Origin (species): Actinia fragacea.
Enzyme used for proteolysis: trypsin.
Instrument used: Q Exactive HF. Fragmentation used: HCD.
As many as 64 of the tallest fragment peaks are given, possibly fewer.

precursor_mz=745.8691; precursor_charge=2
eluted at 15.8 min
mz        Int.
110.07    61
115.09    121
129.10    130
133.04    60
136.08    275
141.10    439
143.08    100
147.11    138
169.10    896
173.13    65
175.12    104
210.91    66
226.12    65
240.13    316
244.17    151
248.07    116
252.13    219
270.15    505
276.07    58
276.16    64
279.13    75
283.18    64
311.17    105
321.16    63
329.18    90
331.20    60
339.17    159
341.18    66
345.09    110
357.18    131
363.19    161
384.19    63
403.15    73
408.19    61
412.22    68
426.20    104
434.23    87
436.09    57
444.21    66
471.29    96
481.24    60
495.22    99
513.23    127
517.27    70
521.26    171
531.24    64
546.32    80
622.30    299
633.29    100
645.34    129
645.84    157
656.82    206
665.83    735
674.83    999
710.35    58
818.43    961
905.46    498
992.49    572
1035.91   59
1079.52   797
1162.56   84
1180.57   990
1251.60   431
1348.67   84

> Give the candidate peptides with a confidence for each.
{"AAPATSSSPVTSASEK": 0.99}

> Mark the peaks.
y(1)	147.11
y(2)	276.16
y(3)	363.19
y(4)	434.23
y(5)	521.26
y(6)	622.30
y(8)	818.43
y(9)	905.46
y(10)	992.49
y(11)	1079.52
y(12)	1180.57
y(13)	1251.60
y(14)	1348.67
y(14)^2	674.83
y(15)^2	710.35
b(2)	143.08
b(3)	240.13
b(4)	311.17
b(5)	412.22
y(1)-18	129.10
y(12)-18	1162.56
y(14)-18^2	665.83
b(6)-18	481.24
a(2)	115.09
a(4)	283.18
internal AP-28	141.10
internal AP	169.10
internal PAT-18	252.13
internal PAT	270.15
internal APAT	341.18
internal PATS	357.18
internal PATSS	444.21
internal PATSSS	531.24